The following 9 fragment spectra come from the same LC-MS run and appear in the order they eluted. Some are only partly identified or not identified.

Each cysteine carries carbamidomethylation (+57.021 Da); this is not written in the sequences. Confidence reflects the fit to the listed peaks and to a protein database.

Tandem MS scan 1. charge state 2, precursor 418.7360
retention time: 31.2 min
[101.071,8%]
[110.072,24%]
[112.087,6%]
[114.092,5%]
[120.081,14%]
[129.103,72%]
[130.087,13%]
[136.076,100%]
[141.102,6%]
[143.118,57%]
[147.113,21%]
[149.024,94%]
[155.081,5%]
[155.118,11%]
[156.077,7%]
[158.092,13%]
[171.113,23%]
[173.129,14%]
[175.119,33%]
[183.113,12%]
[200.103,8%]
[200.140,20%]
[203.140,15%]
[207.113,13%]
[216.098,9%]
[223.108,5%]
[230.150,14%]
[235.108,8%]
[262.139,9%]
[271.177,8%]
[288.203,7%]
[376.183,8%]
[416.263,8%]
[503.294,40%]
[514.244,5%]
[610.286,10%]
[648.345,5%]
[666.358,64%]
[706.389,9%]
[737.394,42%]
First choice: VAYSQLR - 0.99
Mods: none
Elemental formula: C37H61N11O11
Cleavages seen: 6 of 6
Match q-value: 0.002
Protein: Fibronectin (FN1, Q28377)
Protein positions: 509-515
Protein's organism: Equus caballus
Termini: one end was not made by the enzyme
Peak identities:
[101.071,8%] = Q immonium
[110.072,24%] = ?
[112.087,6%] = R-NH3 immonium
[114.092,5%] = ?
[120.081,14%] = ?
[129.103,72%] = ?
[130.087,13%] = ?
[136.076,100%] = Y immonium
[141.102,6%] = ?
[143.118,57%] = a2
[147.113,21%] = ?
[149.024,94%] = ?
[155.081,5%] = ?
[155.118,11%] = ?
[156.077,7%] = ?
[158.092,13%] = y1-NH3
[171.113,23%] = b2
[173.129,14%] = ?
[175.119,33%] = y1
[183.113,12%] = ?
[200.103,8%] = ?
[200.140,20%] = ?
[203.140,15%] = ?
[207.113,13%] = internal AY-CO
[216.098,9%] = internal SQ
[223.108,5%] = ?
[230.150,14%] = ?
[235.108,8%] = internal AY
[262.139,9%] = ?
[271.177,8%] = y2-NH3
[288.203,7%] = y2
[376.183,8%] = ?
[416.263,8%] = y3
[503.294,40%] = y4
[514.244,5%] = ?
[610.286,10%] = ?
[648.345,5%] = y5-H2O
[666.358,64%] = y5
[706.389,9%] = ?
[737.394,42%] = y6

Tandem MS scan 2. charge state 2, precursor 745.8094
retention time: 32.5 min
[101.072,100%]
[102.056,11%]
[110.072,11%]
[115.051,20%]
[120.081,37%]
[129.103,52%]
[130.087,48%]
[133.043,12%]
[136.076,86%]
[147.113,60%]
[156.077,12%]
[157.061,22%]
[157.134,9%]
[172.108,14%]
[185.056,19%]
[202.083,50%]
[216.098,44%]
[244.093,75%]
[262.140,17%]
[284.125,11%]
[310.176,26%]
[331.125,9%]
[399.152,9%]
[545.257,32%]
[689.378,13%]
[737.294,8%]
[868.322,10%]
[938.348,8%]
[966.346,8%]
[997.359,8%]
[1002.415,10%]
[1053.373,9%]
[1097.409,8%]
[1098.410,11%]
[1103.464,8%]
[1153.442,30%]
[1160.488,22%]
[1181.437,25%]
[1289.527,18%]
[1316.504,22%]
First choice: SNEGTYYESQYK with a sodium ion in place of a proton (+21.982 Da); the site is not settled - 0.90
Protein: Ceruloplasmin (CP, F6PQ46)
Protein positions: 484-495
Protein's organism: Equus caballus
Peak identities:
[101.072,100%] = Q immonium
[102.056,11%] = E immonium
[110.072,11%] = ?
[115.051,20%] = ?
[120.081,37%] = ?
[129.103,52%] = y1-H2O
[130.087,48%] = y1-NH3
[133.043,12%] = ?
[136.076,86%] = Y immonium
[147.113,60%] = y1
[156.077,12%] = ?
[157.061,22%] = ?
[157.134,9%] = ?
[172.108,14%] = ?
[185.056,19%] = b2-NH3
[202.083,50%] = b2
[216.098,44%] = internal SQ
[244.093,75%] = internal NE
[262.140,17%] = ?
[284.125,11%] = ?
[310.176,26%] = y2
[331.125,9%] = b3
[399.152,9%] = ?
[545.257,32%] = ?
[689.378,13%] = ?
[737.294,8%] = parent-NH3++
[868.322,10%] = ?
[938.348,8%] = a8
[966.346,8%] = b8
[997.359,8%] = ?
[1002.415,10%] = y7
[1053.373,9%] = b9
[1097.409,8%] = ?
[1098.410,11%] = ?
[1103.464,8%] = y8
[1153.442,30%] = a10
[1160.488,22%] = y9
[1181.437,25%] = b10
[1289.527,18%] = y10
[1316.504,22%] = ?

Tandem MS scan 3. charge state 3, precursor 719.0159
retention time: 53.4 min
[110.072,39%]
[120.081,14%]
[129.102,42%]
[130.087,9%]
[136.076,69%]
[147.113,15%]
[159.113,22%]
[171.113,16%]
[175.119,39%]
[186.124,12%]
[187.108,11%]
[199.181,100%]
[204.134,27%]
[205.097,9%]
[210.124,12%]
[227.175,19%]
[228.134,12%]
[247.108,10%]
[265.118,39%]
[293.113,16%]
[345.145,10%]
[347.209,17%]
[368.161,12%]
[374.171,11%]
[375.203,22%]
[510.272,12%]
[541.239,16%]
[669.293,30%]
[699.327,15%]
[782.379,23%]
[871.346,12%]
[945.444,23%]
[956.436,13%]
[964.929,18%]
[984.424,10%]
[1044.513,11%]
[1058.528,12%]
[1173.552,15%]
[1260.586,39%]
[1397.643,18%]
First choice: LISVDTEHSDIYLQN[Ammonia-loss]GPDR - 0.70 / another sequence or form - 0.30
Peak identities:
[110.072,39%] = H immonium
[120.081,14%] = ?
[129.102,42%] = ?
[130.087,9%] = ?
[136.076,69%] = Y immonium
[147.113,15%] = ?
[159.113,22%] = internal SV-CO
[171.113,16%] = ?
[175.119,39%] = y1
[186.124,12%] = ?
[187.108,11%] = internal SV
[199.181,100%] = a2
[204.134,27%] = ?
[205.097,9%] = ?
[210.124,12%] = ?
[227.175,19%] = b2
[228.134,12%] = ?
[247.108,10%] = ?
[265.118,39%] = ?
[293.113,16%] = ?
[345.145,10%] = ?
[347.209,17%] = ?
[368.161,12%] = ?
[374.171,11%] = ?
[375.203,22%] = ?
[510.272,12%] = ?
[541.239,16%] = y5
[669.293,30%] = y6
[699.327,15%] = y12++
[782.379,23%] = y7
[871.346,12%] = ?
[945.444,23%] = y8
[956.436,13%] = ?
[964.929,18%] = y17++
[984.424,10%] = ?
[1044.513,11%] = ?
[1058.528,12%] = y9
[1173.552,15%] = y10
[1260.586,39%] = y11
[1397.643,18%] = y12

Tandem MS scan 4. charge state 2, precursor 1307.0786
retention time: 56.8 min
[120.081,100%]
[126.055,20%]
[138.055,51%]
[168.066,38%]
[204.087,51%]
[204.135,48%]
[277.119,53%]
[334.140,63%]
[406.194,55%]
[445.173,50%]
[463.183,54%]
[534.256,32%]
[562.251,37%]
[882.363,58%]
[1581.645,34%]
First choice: EGFEVVQGSVSSTNFYSTCQSN[Deamidated]GK - 0.90
Mods: deamidation on N22
Elemental formula: C110H165N29O43S
Cleavages seen: 8 of 23
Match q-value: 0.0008
Protein: Complement C1s subcomponent (C1S, A0A9L0SXE9)
Protein positions: 344-367
Protein's organism: Equus caballus
Peak identities:
[120.081,100%] = F immonium
[126.055,20%] = ?
[138.055,51%] = ?
[168.066,38%] = ?
[204.087,51%] = ?
[204.135,48%] = y2
[277.119,53%] = internal FE
[334.140,63%] = b3
[406.194,55%] = y4
[445.173,50%] = b4-H2O
[463.183,54%] = b4
[534.256,32%] = y5
[562.251,37%] = b5
[882.363,58%] = y8
[1581.645,34%] = y14

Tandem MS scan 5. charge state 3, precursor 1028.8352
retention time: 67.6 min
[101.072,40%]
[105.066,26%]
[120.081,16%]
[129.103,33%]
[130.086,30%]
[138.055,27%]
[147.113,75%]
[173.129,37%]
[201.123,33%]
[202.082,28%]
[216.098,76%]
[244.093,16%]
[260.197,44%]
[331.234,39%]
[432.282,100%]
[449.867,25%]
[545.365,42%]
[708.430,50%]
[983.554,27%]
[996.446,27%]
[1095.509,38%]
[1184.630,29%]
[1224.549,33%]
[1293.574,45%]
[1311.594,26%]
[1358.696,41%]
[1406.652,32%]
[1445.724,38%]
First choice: NSVN[Deamidated]ELSHNVESISQSSSSNFQYITALK - 0.55 / NSVNELSHN[Deamidated]VESISQSSSSNFQYITALK - 0.35
Protein: Fibrinogen beta chain (FGB, F6PH38)
Protein positions: 129-156
Protein's organism: Equus caballus
Peak identities (first sequence):
[101.072,40%] = Q immonium
[105.066,26%] = ?
[120.081,16%] = F immonium
[129.103,33%] = y1-H2O
[130.086,30%] = y1-NH3
[138.055,27%] = ?
[147.113,75%] = y1
[173.129,37%] = internal LS-CO
[201.123,33%] = internal LS
[202.082,28%] = b2
[216.098,76%] = internal SQ
[244.093,16%] = ?
[260.197,44%] = y2
[331.234,39%] = y3
[432.282,100%] = y4
[449.867,25%] = ?
[545.365,42%] = y5
[708.430,50%] = y6
[983.554,27%] = y8
[996.446,27%] = b9
[1095.509,38%] = b10
[1184.630,29%] = y10
[1224.549,33%] = b11
[1293.574,45%] = b12-H2O
[1311.594,26%] = ?
[1358.696,41%] = y12
[1406.652,32%] = b13-H2O
[1445.724,38%] = y13

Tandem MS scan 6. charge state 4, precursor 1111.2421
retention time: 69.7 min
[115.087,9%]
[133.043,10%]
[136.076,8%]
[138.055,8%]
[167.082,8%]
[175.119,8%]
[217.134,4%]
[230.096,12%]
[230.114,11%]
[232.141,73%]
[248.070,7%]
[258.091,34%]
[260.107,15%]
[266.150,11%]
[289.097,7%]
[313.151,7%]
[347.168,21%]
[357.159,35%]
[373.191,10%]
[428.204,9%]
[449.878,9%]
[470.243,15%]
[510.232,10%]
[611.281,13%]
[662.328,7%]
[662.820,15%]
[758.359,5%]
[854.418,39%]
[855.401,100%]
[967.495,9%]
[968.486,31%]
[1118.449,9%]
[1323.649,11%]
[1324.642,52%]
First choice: QMLCTCLGNGVSCQETAVTQTYGGNSNGEPCVLPFTYN[Deamidated]GR - 0.90
Mods: deamidation on N38
Elemental formula: C183H285N53O66S5
Cleavages seen: 10 of 39
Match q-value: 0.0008
Protein: Fibronectin (FN1, Q28377)
Protein positions: 330-369
Protein's organism: Equus caballus
Peak identities:
[115.087,9%] = ?
[133.043,10%] = C(cam) immonium
[136.076,8%] = Y immonium
[138.055,8%] = ?
[167.082,8%] = ?
[175.119,8%] = y1
[217.134,4%] = ?
[230.096,12%] = internal PC-CO
[230.114,11%] = internal TQ
[232.141,73%] = y2
[248.070,7%] = internal SC
[258.091,34%] = internal PC
[260.107,15%] = b2
[266.150,11%] = ?
[289.097,7%] = internal CQ
[313.151,7%] = ?
[347.168,21%] = y3
[357.159,35%] = internal PCV
[373.191,10%] = b3
[428.204,9%] = y7++
[449.878,9%] = ?
[470.243,15%] = internal PCVL
[510.232,10%] = y4
[611.281,13%] = y5
[662.328,7%] = ?
[662.820,15%] = y11++
[758.359,5%] = ?
[854.418,39%] = ?
[855.401,100%] = y7
[967.495,9%] = ?
[968.486,31%] = y8
[1118.449,9%] = b10-NH3
[1323.649,11%] = ?
[1324.642,52%] = y11

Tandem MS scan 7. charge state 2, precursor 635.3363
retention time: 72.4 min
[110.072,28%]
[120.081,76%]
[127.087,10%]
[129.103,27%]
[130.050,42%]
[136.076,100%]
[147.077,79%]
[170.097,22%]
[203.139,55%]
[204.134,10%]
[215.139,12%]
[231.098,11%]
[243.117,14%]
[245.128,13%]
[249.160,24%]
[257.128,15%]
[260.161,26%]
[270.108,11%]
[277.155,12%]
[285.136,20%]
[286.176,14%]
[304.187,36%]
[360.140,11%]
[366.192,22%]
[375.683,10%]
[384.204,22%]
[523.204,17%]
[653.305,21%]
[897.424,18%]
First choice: HFVPGDPFLLQ - 0.99
Mods: none
Elemental formula: C62H88N14O15
Cleavages seen: 7 of 10
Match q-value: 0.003
Protein: C4a anaphylatoxin (LOC100059239, A0A9L0R7H5)
Protein positions: 377-387
Protein's organism: Equus caballus
Termini: one end was not made by the enzyme
Peak identities:
[110.072,28%] = H immonium
[120.081,76%] = F immonium
[127.087,10%] = ?
[129.103,27%] = ?
[130.050,42%] = y1-NH3
[136.076,100%] = ?
[147.077,79%] = y1
[170.097,22%] = ?
[203.139,55%] = ?
[204.134,10%] = ?
[215.139,12%] = ?
[231.098,11%] = ?
[243.117,14%] = ?
[245.128,13%] = internal PF
[249.160,24%] = ?
[257.128,15%] = ?
[260.161,26%] = y2
[270.108,11%] = internal PGD
[277.155,12%] = ?
[285.136,20%] = b2
[286.176,14%] = ?
[304.187,36%] = ?
[360.140,11%] = ?
[366.192,22%] = b3-H2O
[375.683,10%] = b7++
[384.204,22%] = b3
[523.204,17%] = ?
[653.305,21%] = b6
[897.424,18%] = b8

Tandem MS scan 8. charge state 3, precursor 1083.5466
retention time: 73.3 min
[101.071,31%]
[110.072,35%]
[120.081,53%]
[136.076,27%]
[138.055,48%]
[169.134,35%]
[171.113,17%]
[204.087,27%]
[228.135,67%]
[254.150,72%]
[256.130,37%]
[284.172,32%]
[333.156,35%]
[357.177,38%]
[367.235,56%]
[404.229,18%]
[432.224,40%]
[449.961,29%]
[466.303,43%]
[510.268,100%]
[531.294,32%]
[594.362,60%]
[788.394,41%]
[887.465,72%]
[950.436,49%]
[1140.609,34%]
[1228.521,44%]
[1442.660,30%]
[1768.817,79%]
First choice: VGFGAVQEVPVGLVQPASATLYDYYNPEHK - 0.90
Mods: none
Elemental formula: C150H222N36O45
Cleavages seen: 11 of 29
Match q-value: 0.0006
Protein: C4a anaphylatoxin (LOC100059239, A0A9L0R7H5)
Protein positions: 1536-1565
Protein's organism: Equus caballus
Termini: one end was not made by the enzyme
Peak identities:
[101.071,31%] = Q immonium
[110.072,35%] = H immonium
[120.081,53%] = F immonium
[136.076,27%] = Y immonium
[138.055,48%] = ?
[169.134,35%] = ?
[171.113,17%] = internal AV
[204.087,27%] = ?
[228.135,67%] = internal VQ
[254.150,72%] = internal PVG
[256.130,37%] = internal PAS
[284.172,32%] = y2
[333.156,35%] = internal GFGA
[357.177,38%] = internal VQE
[367.235,56%] = internal PVGL
[404.229,18%] = a5
[432.224,40%] = b5
[449.961,29%] = ?
[466.303,43%] = internal PVGLV
[510.268,100%] = y4
[531.294,32%] = b6
[594.362,60%] = internal PVGLVQ
[788.394,41%] = b8
[887.465,72%] = b9
[950.436,49%] = y7
[1140.609,34%] = b12
[1228.521,44%] = y9
[1442.660,30%] = y11
[1768.817,79%] = y15

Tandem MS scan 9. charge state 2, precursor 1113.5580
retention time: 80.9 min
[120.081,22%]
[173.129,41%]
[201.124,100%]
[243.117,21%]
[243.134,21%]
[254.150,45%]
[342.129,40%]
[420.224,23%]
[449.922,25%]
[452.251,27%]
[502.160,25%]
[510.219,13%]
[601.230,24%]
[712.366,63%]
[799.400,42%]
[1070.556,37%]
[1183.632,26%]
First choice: SLLEPEDCVISALSPYFGTK - 0.90
Mods: only the fixed ones
Elemental formula: C100H156N22O33S
Cleavages seen: 6 of 19
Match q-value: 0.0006
Protein: Multiple inositol polyphosphate phosphatase 1 (MINPP1, A0A9L0TIY7)
Protein positions: 32-51
Protein's organism: Equus caballus
Termini: one end was not made by the enzyme
Peak identities:
[120.081,22%] = F immonium
[173.129,41%] = a2
[201.124,100%] = b2
[243.117,21%] = ?
[243.134,21%] = internal LE
[254.150,45%] = ?
[342.129,40%] = internal PED
[420.224,23%] = ?
[449.922,25%] = ?
[452.251,27%] = y4
[502.160,25%] = internal PEDC
[510.219,13%] = ?
[601.230,24%] = internal PEDCV
[712.366,63%] = y6
[799.400,42%] = y7
[1070.556,37%] = y10
[1183.632,26%] = y11

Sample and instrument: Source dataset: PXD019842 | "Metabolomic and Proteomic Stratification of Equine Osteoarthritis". Organism(s): Equus caballus. Conditions of this sample: material: synovial fluid; extract: ProteoMiner depleted. Proteins were cut into peptides with trypsin. Instrument | Q Exactive.